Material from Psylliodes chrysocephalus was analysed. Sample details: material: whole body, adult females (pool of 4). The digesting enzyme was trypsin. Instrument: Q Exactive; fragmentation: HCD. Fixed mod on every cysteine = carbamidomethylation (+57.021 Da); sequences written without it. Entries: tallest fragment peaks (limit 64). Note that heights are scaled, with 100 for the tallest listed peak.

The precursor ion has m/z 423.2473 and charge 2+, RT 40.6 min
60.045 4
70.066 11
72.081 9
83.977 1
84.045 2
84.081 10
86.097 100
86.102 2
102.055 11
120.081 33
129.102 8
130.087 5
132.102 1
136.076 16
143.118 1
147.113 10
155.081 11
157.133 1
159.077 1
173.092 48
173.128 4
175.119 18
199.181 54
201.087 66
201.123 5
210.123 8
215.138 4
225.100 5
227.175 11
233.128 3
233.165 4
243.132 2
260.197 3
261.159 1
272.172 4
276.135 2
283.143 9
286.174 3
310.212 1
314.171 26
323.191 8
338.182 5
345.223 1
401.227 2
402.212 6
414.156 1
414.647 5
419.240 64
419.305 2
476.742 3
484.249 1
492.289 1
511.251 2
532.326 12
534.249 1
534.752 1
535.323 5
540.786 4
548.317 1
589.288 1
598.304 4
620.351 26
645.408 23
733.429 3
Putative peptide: AELIPFR [90%]
Mods: none; Precursor error: -0.8 ppm; Explained intensity: 71%; Backbone bonds with an ion: 4 of 6; From protein: Phosphatidylinositol-3-phosphatase SAC1 (PSYICH_LOCUS11189, A0A9P0CW51); Measured neutral mass: 844.480 Da
Fragment ions: {"70.066": "P immonium", "84.045": "E-H2O immonium", "86.097": "L/I immonium", "102.055": "E immonium", "120.081": "F immonium", "173.092": "a2", "175.119": "y1", "199.181": "LI-CO internal", "201.087": "b2", "215.138": "EL-CO internal", "227.175": "LI internal", "243.132": "EL internal", "286.174": "a3", "314.171": "b3", "401.227": "y3-H2O", "402.212": "y3-NH3", "419.240": "y3", "532.326": "y4", "645.408": "y5"}